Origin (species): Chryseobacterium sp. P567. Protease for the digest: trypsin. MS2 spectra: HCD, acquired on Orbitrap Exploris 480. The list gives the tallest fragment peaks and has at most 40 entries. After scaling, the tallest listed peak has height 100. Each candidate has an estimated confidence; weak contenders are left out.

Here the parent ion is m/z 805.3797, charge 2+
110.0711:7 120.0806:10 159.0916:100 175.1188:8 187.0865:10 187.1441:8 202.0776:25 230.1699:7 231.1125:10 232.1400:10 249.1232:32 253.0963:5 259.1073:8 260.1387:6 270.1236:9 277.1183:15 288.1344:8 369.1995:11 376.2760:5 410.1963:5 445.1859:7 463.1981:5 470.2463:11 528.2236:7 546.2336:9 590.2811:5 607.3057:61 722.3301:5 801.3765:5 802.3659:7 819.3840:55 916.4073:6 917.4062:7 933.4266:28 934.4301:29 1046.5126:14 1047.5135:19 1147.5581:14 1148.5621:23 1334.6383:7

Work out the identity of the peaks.
y1+: 175.12
y2+: 232.14
y3+: 369.20
y4+: 470.25
y5+: 607.31
y6+: 722.33
y7+: 819.38
y7++: 410.20
y8+: 933.43
y9+: 1046.51
y10+: 1147.56
b2+: 277.12
b3+: 463.20
y5-NH3+: 590.28
y7-H2O+: 801.38
y7-NH3+: 802.37
y8-NH3+: 916.41
b2-H2O+: 259.11
b3-H2O+: 445.19
b4-H2O+: 546.23
a2+: 249.12
int WT-CO: 260.14
int WT-H2O: 270.12
int WT: 288.13
H immonium: 110.07
F immonium: 120.08
W immonium: 159.09
y8+ M+1: 934.43

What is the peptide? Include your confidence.
EFWTLNPDHTHGR (confidence 99%)

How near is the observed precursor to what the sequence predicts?
A theoretical m/z of 805.3789 puts the error at +0.9 ppm.

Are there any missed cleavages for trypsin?
None present.